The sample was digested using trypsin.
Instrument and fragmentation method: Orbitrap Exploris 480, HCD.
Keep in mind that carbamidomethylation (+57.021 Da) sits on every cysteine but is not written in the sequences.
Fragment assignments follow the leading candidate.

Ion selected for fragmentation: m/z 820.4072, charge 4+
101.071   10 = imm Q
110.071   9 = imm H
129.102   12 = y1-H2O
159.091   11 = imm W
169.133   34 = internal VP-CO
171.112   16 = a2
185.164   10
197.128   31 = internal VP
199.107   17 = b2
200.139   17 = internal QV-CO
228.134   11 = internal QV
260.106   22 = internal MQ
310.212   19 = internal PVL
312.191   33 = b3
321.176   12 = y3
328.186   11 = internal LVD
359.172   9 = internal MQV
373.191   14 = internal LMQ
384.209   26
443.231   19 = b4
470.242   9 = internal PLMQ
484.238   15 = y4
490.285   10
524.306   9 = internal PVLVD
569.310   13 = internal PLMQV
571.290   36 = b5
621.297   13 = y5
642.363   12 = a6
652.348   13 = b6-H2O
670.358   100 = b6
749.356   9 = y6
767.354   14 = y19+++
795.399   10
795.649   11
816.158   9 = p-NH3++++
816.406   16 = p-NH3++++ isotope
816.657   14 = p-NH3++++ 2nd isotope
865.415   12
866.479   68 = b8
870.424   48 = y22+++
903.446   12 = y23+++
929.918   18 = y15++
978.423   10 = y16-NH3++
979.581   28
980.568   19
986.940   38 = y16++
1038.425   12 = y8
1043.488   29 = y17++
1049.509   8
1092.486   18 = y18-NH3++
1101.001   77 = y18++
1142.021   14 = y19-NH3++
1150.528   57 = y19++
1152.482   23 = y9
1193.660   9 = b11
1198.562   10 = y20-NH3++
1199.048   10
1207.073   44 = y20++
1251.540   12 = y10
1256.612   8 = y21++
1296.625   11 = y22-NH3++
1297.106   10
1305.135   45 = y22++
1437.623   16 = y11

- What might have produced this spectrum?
  TPLMQVPVLVDLNGNHLWVNCEQHYSSK
Match confidence: secure, 99%